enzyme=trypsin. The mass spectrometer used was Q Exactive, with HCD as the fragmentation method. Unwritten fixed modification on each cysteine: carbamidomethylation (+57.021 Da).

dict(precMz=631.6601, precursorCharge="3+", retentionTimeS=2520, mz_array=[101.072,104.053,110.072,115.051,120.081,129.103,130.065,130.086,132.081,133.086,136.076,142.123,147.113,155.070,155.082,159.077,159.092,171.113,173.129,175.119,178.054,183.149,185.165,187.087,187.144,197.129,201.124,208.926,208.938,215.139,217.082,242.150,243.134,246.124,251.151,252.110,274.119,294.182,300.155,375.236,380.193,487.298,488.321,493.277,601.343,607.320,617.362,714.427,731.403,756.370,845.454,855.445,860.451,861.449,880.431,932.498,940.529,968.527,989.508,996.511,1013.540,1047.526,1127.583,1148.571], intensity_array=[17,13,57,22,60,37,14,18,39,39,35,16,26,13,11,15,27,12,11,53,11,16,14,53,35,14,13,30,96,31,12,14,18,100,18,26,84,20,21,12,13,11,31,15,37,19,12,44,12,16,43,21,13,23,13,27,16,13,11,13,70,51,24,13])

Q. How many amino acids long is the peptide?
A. Number of residues: 16.

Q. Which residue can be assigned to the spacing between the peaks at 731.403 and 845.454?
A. A gap of 114.051 fits asparagine (N), residue mass 114.043.

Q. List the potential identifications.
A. SWIELHNPANNELVTR
Estimated probability: 99%

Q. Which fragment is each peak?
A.
246.124,a2+
274.119,b2+
1013.540,y9+
110.072,immonium H
175.119,y1+
845.454,y7+
488.321,y4+
159.092,immonium W
1127.583,y10+
493.277,int. IELH
380.193,int. ELH
880.431,b7+
996.511,y9-NH3+
731.403,y6+
375.236,y3+
617.362,y5+

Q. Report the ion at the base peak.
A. The signal at m/z 246.124 corresponds to a2+, namely the first 2 residues (SW), charge 1+, minus CO.

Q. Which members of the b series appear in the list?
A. b2 and b7.